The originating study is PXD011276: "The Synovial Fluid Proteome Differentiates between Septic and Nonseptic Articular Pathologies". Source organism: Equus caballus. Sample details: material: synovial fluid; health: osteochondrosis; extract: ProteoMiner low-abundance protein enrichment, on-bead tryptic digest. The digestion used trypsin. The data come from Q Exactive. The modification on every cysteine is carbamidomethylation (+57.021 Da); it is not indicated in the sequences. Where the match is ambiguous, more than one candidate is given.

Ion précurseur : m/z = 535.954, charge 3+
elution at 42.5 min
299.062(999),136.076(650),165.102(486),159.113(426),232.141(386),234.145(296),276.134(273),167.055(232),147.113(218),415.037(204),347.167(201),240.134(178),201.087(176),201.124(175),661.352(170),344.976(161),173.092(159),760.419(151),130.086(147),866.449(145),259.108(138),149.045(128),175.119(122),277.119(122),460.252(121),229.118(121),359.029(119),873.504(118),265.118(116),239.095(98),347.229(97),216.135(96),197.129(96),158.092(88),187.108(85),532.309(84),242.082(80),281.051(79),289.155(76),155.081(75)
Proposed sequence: FQEAEKLVENALSK (99%)
Formula: C71H116N18O24
Monoisotopic mass: 1604.8410 Da
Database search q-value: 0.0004
Order taken from the database: F1-Q2, E3-K6, N10-A11
Identified fragments:
130.086: y1-NH3
147.113: y1
201.124: y4-NH3^2
216.135: y2-H2O
234.145: y2
259.108: b2-NH3
276.134: b2
347.229: y3
532.309: y5
661.352: y6
760.419: y7
873.504: y8